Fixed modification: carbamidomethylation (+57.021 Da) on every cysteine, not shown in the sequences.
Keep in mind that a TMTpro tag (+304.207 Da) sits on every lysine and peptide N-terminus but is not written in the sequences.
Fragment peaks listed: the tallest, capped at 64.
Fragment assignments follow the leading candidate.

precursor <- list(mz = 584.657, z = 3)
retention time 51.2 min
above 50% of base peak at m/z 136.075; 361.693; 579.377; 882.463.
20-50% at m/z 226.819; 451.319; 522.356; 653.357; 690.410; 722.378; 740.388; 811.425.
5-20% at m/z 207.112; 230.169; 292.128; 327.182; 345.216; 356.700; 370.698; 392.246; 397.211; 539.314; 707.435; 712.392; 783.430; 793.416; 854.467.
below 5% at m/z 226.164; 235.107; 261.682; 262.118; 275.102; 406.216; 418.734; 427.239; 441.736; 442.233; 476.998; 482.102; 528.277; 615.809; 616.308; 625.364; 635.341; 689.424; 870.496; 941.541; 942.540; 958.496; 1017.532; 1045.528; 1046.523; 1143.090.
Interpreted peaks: 451.319 y1 +K; 226.164 y1^2; 522.356 y2 +A; 261.682 y2^2; 579.377 y3 +G; 707.435 y4 +Q; 870.496 y5 +Y; 941.541 y6 +A; 392.246 b1 +S; 539.314 b2 +F; 653.357 b3 +N; 740.388 b4 +S; 811.425 b5 +A; 882.463 b6 +A; 1045.528 b7 +Y; 689.424 y4-18; 690.410 y4-17; 427.239 y5-17^2; 635.341 b3-18; 722.378 b4-18; 793.416 b5-18; 625.364 a3; 712.392 a4; 783.430 a5; 854.467 a6; 1017.532 a7; 207.112 internal AY-28; 235.107 internal AY; 262.118 internal FN; 292.128 internal YQ; 136.075 Imm-Y; 942.540 y6+i
Sequences that fit:
1. SFNSAAYQGAK, probability 0.99
PTMs: only the fixed ones | Elemental formula: C66[13C]14H124N16[15N]4O23 | Calculated monoisotopic mass: 1750.9499 Da | Explained intensity: 77% | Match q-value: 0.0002 | Protein: BMP family ABC transporter substrate-binding protein (B9G79_16100, A0A1Z3NBX7) | Residues the ladder does not order: none

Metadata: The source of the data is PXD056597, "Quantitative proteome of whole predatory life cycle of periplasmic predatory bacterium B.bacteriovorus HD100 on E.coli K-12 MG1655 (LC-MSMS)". Sample from Bdellovibrio bacteriovorus HD100. Recorded for this sample: strain: HD100 and K-12 MG1655; material: cell pellet; genotype: wild type; medium: Ca/HEPES buffer. Cleavage enzyme: trypsin. Spectra from Orbitrap Fusion Lumos.